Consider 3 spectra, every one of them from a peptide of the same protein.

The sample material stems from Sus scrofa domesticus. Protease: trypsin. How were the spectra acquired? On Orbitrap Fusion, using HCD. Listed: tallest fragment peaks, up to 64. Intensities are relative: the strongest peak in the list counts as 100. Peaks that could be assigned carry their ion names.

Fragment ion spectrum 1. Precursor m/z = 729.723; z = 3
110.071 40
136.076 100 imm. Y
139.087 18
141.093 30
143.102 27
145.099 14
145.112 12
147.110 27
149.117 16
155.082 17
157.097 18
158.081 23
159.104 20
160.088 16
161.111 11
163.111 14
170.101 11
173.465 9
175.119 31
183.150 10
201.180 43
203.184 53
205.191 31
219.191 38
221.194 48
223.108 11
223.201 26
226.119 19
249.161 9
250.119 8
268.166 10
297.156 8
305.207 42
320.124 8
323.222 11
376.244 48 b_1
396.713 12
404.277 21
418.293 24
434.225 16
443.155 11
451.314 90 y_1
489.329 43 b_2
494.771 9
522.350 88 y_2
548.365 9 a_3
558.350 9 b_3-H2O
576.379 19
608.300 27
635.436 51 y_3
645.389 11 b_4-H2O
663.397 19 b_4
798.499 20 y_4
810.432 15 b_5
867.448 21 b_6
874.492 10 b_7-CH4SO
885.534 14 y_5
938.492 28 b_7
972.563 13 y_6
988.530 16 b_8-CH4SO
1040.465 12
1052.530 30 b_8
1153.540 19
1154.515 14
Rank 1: (itraq8)-ALSSM(ox)GANYSSYLAK(itraq8)
ID confidence: almost certain
Alternative assignments: none close

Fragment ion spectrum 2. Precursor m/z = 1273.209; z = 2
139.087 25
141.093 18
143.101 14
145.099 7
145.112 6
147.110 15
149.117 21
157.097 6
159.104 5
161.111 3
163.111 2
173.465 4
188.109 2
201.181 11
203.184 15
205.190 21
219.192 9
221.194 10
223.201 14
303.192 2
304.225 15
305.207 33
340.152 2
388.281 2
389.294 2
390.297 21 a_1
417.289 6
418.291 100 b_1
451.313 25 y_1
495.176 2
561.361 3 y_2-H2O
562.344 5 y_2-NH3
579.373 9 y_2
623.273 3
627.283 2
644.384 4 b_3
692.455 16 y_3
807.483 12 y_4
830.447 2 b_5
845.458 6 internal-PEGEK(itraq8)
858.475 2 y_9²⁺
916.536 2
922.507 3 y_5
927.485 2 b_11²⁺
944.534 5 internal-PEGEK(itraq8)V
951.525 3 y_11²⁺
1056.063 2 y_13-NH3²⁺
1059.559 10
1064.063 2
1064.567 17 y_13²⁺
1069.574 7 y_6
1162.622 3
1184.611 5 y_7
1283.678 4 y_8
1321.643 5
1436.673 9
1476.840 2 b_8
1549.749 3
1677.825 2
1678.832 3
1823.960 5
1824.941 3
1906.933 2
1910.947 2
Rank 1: (itraq8)-IPEGEK(itraq8)VDFDDIQK(itraq8)
ID confidence: almost certain
Alternative assignments: none close

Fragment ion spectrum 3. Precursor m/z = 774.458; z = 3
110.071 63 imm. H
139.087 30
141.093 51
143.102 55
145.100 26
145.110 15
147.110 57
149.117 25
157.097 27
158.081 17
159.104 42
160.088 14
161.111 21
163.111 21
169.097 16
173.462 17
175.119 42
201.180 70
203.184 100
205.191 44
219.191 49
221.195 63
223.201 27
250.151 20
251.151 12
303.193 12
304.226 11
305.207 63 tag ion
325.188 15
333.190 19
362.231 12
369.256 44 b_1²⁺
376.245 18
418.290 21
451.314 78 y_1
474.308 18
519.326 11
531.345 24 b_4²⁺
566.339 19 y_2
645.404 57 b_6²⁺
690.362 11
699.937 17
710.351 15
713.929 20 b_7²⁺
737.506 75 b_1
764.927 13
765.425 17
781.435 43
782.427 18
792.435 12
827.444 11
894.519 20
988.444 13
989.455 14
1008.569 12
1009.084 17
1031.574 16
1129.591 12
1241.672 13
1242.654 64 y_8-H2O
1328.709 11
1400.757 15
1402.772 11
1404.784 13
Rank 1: (itraq8)-K(itraq8)PLNIDHLSEDK(itraq8)
ID confidence: almost certain
Alternative assignments: none close

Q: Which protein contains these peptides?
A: Troponin T, fast skeletal muscle (TNNT3, Q75NG9).

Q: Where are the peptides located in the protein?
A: IPEGEKVDFDDIQK (61-74), ALSSMGANYSSYLAK (159-173), KPLNIDHLSEDK (197-208).

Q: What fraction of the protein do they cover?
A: They cover 15% of the protein, 41 of its 271 residues.